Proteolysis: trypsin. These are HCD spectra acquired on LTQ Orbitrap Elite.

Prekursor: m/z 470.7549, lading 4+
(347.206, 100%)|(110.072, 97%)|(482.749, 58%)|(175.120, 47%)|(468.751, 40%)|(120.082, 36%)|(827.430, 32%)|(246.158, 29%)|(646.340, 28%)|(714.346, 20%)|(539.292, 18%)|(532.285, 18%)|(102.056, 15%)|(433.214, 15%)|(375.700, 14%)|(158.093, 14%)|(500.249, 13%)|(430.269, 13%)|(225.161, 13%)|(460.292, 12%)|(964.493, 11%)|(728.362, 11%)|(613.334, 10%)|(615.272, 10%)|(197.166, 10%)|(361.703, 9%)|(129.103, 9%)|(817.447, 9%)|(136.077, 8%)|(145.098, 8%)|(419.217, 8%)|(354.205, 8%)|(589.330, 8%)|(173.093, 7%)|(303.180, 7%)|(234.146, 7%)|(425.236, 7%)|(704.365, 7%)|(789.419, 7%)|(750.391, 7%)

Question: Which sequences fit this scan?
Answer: {"VDLRDDLHVLDELTAR": 0.99}

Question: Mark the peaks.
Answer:
| m/z | ion |
|---|---|
| 347.206 | y3 |
| 110.072 | Imm-H |
| 482.749 | b8^2+ |
| 175.120 | y1 |
| 827.430 | b7 |
| 246.158 | y2 |
| 646.340 | b11^2+ |
| 714.346 | b6 |
| 532.285 | b9^2+ |
| 102.056 | Imm-E |
| 158.093 | y1-NH3 |
| 500.249 | internal DLRD |
| 460.292 | y4 |
| 964.493 | b8 |
| 817.447 | y7 |
| 145.098 | internal TA-CO |
| 589.330 | y5 |
| 173.093 | internal TA |
| 704.365 | y6 |

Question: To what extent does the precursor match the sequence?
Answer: theoretical_mz=470.7523; error=+5.6 ppm.

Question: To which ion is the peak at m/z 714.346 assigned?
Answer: Ion b6 is the peak at m/z 714.346: the first 6 residues (VDLRDD), charge 1+.